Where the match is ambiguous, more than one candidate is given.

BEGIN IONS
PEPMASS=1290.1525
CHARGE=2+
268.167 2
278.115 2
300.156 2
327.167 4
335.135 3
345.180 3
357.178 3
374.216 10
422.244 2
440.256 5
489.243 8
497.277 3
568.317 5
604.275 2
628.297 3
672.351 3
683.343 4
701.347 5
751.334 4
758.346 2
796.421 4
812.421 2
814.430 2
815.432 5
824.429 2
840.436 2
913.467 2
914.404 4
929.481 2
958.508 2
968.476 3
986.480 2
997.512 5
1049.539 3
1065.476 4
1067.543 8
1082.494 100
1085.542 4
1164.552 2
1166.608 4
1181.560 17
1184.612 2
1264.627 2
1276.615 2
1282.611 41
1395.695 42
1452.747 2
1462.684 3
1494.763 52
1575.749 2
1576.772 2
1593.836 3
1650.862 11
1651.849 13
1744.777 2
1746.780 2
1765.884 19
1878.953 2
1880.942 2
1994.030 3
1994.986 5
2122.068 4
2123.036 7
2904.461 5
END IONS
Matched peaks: 374.216 y3 +AQR, 489.243 y4 +D, 604.275 y5 +D, 751.334 y6 +F, 914.404 y7 +Y, 1082.494 y9 +PA, 1181.560 y10 +V, 1282.611 y11 +T, 1395.695 y12 +I, 1494.763 y13 +V, 1593.836 y14 +V, 1650.862 y15 +G, 1765.884 y16 +D, 1878.953 y17 +L, 997.512 y18++ +D, 2122.068 y20 +GA, 345.180 b4, 701.347 b8, 814.430 b9 +L, 986.480 b11 +DG, 1085.542 b12 +V, 1184.612 b13 +V, 1065.476 y9-NH3, 1164.552 y10-NH3, 327.167 b4-H2O, 440.256 b5-H2O, 497.277 b6-H2O, 568.317 b7-H2O, 683.343 b8-H2O, 796.421 b9-H2O, 968.476 b11-H2O, 1067.543 b12-H2O, 1166.608 b13-H2O, 268.167 int. VPA, 300.156 int. ADL, 357.178 int. LGAD
Call: ATATLGADLDGVVITVPAYFDDAQR
Certainty: high
Elemental formula: C114H179N29O39
Precursor mass error: -0.4 ppm
Cleavages seen: 17 of 24
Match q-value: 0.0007
Protein's organism: Enterobacter cloacae
Order not shown by the fragments: A1-T4, G6-A7, P17-A18, A23-R25

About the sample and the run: Organism(s): Enterobacter cloacae. Sample details: strain: ATCC 23355; material: cell lysate; extract: streptavidin enrichment of click-labelled proteins. Cleaved with trypsin. The instrument used was Q Exactive Plus. Where isotope peaks gave a fragment's charge, it was converted to its singly charged m/z.